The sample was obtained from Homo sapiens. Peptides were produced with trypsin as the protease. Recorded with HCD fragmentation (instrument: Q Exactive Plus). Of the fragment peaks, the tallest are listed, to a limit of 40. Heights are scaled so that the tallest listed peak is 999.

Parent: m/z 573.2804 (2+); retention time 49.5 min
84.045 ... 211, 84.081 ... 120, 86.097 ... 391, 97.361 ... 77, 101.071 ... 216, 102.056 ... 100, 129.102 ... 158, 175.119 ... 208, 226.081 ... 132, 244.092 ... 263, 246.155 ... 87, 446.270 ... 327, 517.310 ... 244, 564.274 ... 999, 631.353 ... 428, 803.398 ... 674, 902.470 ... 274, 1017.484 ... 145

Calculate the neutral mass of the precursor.
By the relation M = (m/z − 1.00728) × 2, M is 1144.546 Da.

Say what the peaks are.
- 175.119: y(1)
- 246.155: y(2)
- 446.270: y(4)
- 517.310: y(5)
- 631.353: y(6)
- 803.398: y(7)
- 902.470: y(8)
- 1017.484: y(9)
- 244.092: b(2)
- 226.081: b(2)-H2O
- 101.071: a(1)
- 564.274: p-H2O++
- 84.045: immonium Q-NH3
- 86.097: immonium L/I

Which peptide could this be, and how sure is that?
QDVD[+57.0215]NASLAR, 0.90

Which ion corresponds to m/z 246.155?
The identity of the m/z 246.155 peak is y(2): the last 2 residues (AR), charge 1+.